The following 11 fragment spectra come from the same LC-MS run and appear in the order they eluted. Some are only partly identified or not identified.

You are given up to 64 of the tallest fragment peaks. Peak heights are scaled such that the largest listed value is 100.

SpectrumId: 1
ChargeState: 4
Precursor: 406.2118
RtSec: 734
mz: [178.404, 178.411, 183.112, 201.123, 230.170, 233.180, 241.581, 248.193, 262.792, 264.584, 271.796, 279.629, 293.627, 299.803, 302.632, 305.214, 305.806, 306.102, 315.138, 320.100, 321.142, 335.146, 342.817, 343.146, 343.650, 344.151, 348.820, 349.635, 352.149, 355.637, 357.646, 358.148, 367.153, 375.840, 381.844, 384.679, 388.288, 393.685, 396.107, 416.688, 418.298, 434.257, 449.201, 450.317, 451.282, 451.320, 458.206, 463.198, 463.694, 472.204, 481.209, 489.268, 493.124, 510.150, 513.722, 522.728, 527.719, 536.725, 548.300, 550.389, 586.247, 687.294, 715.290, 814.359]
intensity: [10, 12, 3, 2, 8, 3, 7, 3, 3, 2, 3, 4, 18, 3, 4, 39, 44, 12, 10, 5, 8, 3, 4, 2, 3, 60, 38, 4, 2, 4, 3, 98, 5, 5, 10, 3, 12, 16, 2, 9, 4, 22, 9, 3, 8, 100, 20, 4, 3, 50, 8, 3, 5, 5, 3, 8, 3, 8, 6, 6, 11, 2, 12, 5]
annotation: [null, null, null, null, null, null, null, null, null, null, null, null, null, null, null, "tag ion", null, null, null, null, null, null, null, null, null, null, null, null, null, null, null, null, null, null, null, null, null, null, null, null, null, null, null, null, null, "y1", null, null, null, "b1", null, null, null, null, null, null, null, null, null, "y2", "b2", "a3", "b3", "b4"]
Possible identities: {"[TMTpro]-ENEVEEVK[TMTpro], carrying a calcium ion in place of two protons (+37.947 Da) at an undetermined site": "90%"}
Protein match: SERPINE1 mRNA-binding protein 1 (SERBP1, Q8NC51)

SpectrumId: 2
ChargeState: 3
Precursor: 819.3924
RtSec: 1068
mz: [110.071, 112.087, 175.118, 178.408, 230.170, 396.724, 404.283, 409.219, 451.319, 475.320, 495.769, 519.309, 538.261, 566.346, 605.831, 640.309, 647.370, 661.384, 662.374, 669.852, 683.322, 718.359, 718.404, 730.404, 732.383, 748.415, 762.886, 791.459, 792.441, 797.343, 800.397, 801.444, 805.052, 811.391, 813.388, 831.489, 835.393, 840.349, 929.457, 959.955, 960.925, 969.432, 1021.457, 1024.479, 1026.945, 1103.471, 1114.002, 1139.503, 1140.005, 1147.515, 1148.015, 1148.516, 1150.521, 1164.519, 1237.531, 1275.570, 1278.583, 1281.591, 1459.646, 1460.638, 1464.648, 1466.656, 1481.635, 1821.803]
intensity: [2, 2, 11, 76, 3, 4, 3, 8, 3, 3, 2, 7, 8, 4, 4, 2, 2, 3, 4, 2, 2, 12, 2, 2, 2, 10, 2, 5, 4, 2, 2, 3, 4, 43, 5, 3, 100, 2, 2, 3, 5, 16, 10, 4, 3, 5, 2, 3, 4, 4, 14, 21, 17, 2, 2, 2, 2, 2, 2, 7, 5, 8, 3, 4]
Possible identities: no reliable match

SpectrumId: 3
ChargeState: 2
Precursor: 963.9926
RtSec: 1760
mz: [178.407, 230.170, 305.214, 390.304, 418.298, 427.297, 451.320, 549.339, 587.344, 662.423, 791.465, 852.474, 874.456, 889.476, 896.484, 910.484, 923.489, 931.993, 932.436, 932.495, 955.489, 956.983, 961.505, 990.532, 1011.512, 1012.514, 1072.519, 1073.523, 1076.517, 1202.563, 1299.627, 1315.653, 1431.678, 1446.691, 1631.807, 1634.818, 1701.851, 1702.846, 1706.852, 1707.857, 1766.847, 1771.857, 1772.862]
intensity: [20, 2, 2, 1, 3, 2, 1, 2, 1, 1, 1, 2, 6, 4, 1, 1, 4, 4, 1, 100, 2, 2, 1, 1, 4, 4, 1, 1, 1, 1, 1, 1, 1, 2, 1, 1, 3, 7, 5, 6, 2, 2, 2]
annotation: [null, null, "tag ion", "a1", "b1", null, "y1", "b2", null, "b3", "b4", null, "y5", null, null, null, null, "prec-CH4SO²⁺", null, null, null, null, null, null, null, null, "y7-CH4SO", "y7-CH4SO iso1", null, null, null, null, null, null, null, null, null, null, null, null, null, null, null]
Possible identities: {"[TMTpro]-LMIEM[Oxidation]DGTENK[TMTpro], carrying a sodium ion in place of a proton (+21.982 Da) at an undetermined site": "40%"}

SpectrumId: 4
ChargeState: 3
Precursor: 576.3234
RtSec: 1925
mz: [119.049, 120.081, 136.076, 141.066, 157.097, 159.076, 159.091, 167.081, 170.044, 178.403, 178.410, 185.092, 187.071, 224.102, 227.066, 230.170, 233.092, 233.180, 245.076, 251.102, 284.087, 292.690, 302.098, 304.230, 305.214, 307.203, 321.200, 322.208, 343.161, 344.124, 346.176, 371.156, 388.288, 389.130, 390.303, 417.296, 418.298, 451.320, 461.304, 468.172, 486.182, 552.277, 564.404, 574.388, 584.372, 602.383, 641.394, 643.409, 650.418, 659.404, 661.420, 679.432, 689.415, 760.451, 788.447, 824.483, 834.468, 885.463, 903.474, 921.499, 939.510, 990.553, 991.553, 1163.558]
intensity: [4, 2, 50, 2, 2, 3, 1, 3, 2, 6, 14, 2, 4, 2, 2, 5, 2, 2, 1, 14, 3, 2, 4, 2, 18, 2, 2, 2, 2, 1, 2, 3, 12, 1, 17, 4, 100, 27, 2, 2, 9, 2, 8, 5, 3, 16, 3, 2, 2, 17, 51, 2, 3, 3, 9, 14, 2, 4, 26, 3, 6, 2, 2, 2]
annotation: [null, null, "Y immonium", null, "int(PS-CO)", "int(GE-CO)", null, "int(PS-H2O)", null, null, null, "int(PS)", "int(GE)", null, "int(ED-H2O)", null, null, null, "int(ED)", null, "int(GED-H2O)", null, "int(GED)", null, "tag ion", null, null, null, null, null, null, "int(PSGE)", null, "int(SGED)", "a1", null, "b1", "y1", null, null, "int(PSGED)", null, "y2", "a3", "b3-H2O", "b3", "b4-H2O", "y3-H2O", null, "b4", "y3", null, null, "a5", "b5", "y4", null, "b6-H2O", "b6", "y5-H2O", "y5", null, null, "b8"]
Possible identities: {"[TMTpro]-LPSGEDYN[Ammonia-loss]LK[TMTpro]": "75%"}

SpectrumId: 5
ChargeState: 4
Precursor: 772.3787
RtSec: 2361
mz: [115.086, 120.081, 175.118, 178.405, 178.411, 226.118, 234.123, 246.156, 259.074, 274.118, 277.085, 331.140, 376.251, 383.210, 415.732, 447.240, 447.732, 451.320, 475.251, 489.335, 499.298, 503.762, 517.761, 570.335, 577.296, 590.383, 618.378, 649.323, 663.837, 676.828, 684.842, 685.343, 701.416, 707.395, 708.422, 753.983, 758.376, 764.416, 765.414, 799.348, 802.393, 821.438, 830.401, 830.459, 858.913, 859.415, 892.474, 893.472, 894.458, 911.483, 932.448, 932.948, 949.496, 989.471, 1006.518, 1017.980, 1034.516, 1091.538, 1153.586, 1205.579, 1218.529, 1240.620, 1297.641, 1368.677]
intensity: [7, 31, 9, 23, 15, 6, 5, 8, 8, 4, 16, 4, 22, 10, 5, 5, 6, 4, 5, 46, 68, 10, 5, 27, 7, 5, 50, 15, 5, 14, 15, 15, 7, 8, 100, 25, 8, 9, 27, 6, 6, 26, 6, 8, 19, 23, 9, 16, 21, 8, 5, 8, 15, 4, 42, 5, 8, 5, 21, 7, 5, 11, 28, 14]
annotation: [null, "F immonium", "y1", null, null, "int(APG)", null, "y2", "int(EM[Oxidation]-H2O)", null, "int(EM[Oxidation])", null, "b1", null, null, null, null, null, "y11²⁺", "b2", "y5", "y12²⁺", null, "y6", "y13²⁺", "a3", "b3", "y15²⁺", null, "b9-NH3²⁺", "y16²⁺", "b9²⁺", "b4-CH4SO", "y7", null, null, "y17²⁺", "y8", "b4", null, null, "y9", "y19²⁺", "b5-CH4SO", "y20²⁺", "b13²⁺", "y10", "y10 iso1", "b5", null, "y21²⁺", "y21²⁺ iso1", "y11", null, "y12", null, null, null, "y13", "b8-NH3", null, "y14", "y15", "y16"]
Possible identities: {"[TMTpro]-AIEM[Oxidation]ERGN[Deamidated]FGGSFAGSFGGAGGHAPGVAR picked at isotope +1": "90%"}
Protein match: Heterogeneous nuclear ribonucleoprotein M (HNRNPM, P52272)

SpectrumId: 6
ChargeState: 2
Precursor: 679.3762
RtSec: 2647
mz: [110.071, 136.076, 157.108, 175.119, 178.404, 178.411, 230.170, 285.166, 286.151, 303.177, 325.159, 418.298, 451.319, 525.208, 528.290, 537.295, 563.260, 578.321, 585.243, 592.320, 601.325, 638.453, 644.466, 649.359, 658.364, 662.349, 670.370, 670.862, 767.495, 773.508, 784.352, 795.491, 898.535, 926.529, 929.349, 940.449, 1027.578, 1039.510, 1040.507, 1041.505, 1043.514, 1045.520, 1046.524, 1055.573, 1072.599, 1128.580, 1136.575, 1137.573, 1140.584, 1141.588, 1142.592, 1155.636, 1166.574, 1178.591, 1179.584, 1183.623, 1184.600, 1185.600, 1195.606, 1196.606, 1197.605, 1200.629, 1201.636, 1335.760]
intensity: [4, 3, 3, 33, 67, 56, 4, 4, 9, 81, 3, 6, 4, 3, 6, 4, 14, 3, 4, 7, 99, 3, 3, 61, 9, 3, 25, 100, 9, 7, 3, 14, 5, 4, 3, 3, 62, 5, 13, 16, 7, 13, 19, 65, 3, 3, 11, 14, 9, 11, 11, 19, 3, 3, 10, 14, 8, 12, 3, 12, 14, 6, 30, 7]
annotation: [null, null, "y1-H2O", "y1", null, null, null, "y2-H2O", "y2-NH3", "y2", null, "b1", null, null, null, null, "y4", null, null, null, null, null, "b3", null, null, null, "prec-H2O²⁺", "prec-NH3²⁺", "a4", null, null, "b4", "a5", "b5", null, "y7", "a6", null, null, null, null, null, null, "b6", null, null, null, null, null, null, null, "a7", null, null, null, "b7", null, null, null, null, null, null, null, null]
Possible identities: {"[TMTpro]-LLIEMEQR and a sodium ion in place of a proton (+21.982 Da), position not fixed by the fragments": "90%"}
Protein match: Creatine kinase B-type (CKB, P12277)

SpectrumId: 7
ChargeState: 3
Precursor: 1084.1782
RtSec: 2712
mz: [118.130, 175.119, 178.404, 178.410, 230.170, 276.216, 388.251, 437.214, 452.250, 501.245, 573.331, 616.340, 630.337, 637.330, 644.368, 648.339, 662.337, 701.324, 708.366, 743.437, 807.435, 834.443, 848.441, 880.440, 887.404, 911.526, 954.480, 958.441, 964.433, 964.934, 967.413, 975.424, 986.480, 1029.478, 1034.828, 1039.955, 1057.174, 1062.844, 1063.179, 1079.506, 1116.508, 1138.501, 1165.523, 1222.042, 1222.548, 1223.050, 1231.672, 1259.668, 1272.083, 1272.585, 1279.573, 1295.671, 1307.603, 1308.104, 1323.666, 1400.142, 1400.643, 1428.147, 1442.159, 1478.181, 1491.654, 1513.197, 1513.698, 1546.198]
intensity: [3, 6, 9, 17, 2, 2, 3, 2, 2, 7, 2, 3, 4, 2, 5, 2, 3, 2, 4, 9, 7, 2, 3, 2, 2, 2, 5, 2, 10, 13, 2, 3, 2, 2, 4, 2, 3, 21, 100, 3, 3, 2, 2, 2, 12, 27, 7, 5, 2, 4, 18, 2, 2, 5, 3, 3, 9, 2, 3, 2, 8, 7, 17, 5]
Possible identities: no confident match

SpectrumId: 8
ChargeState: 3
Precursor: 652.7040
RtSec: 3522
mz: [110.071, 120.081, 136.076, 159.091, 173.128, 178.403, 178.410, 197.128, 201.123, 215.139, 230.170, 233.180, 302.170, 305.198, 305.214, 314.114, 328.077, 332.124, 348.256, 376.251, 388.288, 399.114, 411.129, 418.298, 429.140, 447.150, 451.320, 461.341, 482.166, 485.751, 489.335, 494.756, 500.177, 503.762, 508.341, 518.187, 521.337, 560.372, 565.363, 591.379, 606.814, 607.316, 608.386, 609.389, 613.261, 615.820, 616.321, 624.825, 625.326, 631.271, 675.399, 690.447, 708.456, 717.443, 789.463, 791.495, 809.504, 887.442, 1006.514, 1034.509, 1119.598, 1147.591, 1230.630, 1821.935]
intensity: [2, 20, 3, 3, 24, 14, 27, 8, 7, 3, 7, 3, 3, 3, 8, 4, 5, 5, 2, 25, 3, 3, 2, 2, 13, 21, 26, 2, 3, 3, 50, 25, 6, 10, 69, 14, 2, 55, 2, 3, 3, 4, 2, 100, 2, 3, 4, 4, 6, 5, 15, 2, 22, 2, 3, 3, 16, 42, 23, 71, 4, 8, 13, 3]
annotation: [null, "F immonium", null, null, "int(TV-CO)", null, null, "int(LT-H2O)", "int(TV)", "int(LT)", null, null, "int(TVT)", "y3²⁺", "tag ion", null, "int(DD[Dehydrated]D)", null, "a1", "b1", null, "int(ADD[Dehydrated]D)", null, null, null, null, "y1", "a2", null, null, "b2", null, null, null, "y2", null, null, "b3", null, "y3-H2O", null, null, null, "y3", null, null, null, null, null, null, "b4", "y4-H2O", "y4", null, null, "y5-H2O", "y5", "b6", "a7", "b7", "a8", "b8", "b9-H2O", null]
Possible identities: {"[TMTpro]-ALADD[Dehydrated]DFLTVTGK[TMTpro]": "45%", "[TMTpro]-ALADDD[Dehydrated]FLTVTGK[TMTpro]": "45%"}
These differ only in where the modification sits.
Protein match: DNA replication licensing factor MCM4 (MCM4, P33991)

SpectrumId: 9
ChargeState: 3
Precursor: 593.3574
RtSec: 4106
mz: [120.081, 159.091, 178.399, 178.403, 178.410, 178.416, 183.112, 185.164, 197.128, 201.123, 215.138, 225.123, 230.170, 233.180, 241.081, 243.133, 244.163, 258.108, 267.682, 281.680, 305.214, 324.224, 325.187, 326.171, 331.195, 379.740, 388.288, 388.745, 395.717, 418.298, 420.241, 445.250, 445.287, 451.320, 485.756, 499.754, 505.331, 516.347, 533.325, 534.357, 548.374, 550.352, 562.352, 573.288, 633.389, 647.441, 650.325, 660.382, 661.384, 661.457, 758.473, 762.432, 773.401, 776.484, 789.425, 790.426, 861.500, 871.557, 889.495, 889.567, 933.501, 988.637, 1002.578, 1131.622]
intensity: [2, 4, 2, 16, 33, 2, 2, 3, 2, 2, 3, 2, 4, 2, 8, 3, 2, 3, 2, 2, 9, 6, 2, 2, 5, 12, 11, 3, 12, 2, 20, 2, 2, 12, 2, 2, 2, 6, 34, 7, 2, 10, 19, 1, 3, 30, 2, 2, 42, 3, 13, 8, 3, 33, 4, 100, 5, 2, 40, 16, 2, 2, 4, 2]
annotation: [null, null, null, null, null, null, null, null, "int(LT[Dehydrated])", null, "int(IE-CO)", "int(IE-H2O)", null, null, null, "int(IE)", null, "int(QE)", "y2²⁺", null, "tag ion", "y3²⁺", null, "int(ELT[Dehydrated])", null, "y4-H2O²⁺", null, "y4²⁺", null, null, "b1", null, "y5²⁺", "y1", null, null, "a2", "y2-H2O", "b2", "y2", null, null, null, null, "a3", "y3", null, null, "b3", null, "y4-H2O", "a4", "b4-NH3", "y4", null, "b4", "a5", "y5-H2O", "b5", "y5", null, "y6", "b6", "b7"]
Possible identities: {"[TMTpro]-DLQEVIELT[Dehydrated]K[TMTpro]": "90%"}
Error: +1.2 ppm; Protein match: Survival of motor neuron-related-splicing factor 30 (SMNDC1, O75940)

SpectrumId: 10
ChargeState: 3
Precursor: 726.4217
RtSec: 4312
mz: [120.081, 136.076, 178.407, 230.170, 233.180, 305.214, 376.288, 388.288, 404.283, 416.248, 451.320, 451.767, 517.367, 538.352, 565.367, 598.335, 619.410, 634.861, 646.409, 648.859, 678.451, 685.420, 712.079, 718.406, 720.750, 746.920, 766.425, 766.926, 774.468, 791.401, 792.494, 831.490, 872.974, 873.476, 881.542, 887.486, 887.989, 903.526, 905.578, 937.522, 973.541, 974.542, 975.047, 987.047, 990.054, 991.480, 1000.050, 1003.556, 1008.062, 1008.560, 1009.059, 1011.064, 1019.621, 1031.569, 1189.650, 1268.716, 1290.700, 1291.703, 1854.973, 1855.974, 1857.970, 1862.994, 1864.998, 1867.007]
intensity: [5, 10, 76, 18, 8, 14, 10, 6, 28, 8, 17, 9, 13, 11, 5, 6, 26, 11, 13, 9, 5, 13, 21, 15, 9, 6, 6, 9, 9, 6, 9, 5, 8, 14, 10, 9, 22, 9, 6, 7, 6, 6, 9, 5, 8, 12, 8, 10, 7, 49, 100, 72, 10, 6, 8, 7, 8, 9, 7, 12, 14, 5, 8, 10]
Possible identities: not identified

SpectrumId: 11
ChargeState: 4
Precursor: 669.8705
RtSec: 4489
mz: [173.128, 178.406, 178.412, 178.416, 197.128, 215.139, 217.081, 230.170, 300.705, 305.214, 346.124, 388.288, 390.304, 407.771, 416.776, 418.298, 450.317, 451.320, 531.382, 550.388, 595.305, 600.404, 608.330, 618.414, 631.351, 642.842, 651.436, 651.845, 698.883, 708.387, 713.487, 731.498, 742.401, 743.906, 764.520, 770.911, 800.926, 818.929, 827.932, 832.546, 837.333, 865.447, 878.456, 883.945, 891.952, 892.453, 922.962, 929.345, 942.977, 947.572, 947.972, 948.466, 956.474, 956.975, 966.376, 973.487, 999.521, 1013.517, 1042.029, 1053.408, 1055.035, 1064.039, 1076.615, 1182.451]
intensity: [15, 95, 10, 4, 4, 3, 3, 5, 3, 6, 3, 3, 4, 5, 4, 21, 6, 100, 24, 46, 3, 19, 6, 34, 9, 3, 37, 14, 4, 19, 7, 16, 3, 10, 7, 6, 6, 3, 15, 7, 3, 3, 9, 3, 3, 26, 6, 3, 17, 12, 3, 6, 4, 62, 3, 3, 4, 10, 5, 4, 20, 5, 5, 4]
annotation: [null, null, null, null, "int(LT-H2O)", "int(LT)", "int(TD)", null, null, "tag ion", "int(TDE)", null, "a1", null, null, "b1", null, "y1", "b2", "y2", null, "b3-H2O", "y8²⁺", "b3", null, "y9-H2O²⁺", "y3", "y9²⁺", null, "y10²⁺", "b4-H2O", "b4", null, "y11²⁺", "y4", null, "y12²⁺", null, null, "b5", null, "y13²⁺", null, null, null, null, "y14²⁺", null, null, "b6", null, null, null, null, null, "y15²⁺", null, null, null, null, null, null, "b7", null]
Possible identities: {"[TMTpro]-LISLTDENALSGNEELTVK[TMTpro] and a sodium ion in place of a proton (+21.982 Da), position not fixed by the fragments": "90%"}
Protein match: Endoplasmin (HSP90B1, P14625)

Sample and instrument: The analysed material came from Homo sapiens. Peptides were generated by digestion with trypsin. Spectra were acquired by HCD fragmentation; the instrument was Orbitrap Fusion Lumos.